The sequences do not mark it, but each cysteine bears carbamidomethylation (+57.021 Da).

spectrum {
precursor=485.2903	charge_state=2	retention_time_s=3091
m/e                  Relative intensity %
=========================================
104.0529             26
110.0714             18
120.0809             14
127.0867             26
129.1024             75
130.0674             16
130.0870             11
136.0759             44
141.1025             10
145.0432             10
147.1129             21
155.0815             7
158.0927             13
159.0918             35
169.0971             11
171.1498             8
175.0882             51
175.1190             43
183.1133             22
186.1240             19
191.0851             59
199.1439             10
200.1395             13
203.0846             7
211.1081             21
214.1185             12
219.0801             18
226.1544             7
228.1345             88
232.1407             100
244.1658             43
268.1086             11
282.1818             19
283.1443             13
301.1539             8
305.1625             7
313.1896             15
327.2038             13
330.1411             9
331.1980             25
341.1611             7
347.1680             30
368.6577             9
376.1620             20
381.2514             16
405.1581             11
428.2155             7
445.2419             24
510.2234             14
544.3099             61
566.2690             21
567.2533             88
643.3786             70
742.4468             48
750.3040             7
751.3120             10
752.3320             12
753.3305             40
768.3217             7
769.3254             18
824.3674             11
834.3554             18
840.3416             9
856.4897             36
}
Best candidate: INVVVNSPK (0.99)
Mods: none; Molecular formula: C43H76N12O13; Calculated monoisotopic mass: 968.5655 Da; Mass error: +0.6 ppm; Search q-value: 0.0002; Measured neutral mass: 968.566 Da
Matched peaks:
129.10	y1-H2O
130.09	y1-NH3
147.11	y1
200.14	a2
211.11	b2-NH3
214.12	y4-H2O(2+)
226.15	y2-H2O
228.13	b2
244.17	y2
313.19	y3-H2O
327.20	b3
331.20	y3
428.22	y4-NH3
445.24	y4
544.31	y5
643.38	y6
742.45	y7
856.49	y8

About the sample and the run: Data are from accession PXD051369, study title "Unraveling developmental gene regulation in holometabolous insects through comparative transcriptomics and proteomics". Material from Bombyx mori was analysed. Sample conditions: material: whole animal; time: egg, freshly laid (white); stage: egg. The peptides result from digestion with trypsin. Instrument and fragmentation method: Orbitrap Exploris 480, HCD.